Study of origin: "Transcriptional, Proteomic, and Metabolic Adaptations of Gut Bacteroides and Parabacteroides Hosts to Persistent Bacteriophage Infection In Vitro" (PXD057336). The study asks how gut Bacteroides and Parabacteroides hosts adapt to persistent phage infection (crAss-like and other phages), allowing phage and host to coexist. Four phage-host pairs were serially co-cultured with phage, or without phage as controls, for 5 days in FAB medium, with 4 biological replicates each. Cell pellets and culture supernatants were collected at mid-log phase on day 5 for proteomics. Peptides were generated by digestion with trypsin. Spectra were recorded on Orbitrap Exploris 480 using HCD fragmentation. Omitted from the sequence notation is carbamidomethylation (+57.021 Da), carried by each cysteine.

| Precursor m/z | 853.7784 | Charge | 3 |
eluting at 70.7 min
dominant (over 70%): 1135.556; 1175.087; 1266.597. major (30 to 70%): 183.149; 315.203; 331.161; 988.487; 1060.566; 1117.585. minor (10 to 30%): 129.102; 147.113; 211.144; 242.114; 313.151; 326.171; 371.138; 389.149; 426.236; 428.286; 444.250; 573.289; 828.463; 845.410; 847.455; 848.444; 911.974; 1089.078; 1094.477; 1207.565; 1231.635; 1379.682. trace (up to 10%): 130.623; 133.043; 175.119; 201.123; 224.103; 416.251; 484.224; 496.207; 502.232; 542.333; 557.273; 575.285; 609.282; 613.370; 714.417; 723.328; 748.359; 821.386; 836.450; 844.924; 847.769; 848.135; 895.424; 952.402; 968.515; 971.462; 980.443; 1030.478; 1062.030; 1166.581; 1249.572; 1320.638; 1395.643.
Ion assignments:
m/z 175.12: y1 +R
m/z 847.46: y16^2
m/z 911.97: y17^2 +E
m/z 968.52: y18^2 +I
m/z 1060.57: y20^2 +PS
m/z 1089.08: y21^2 +G
m/z 1117.59: y22^2 +G
m/z 1175.09: y23^2 +D
m/z 1231.64: y24^2 +I
m/z 211.14: b2 +PI
m/z 326.17: b3 +D
m/z 1166.58: y23-NH3^2
m/z 183.15: a2
m/z 847.77: parent-H2O^3
m/z 224.10: int GPS-H2O
m/z 242.11: int GPS
Candidate sequences:
  PIDGGPSIEGQEVEIGGPSVNPVRR 90%
Modifications: none
Monoisotopic mass: 2558.3089 Da
Explained intensity: 35%
Cleavages seen: 9 of 24
Peptide ends: one end was not made by the enzyme
Order taken from the database: P6-S7, G10-R24